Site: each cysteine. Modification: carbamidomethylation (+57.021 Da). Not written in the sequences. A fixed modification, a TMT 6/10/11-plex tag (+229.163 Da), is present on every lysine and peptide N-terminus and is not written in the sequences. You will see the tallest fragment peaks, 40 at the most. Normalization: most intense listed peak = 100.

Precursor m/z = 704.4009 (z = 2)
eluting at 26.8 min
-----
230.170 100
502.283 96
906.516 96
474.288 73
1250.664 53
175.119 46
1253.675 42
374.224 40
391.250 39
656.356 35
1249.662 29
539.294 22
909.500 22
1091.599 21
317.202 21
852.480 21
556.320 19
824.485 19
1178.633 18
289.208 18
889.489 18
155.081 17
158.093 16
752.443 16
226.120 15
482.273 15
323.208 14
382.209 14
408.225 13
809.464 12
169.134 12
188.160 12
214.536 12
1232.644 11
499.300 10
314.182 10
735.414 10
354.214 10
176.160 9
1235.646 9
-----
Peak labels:
  175.119 y1
  499.300 y5
  556.320 y6
  752.443 y8
  809.464 y9
  906.516 y10
  1091.599 y12
  317.202 b1
  374.224 b2
  502.283 b3
  656.356 b5
  852.480 b7
  909.500 b8
  158.093 y1-NH3
  314.182 y3-NH3
  482.273 y5-NH3
  539.294 y6-NH3
  735.414 y8-NH3
  889.489 y10-NH3
  289.208 a1
  474.288 a3
  824.485 a7
  155.081 PG internal
  226.120 QP internal
  408.225 PGPVG internal
  230.170 whole tag
Putative IDs: {"SGQPGPVGPAGVR": 0.99}
Mods: only the fixed ones
Theoretical neutral mass: 1406.7833 Da
Precursor error: +2.8 ppm
Intensity explained: 74%
Observed mass: 1406.787 Da
Residues whose order the peaks leave open: P6-V7, P9-V12

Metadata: The biological source of the sample is Mus musculus. Sample conditions: material: skeletal muscle. Peptides were generated by digestion with trypsin. Data were collected on Q Exactive HF.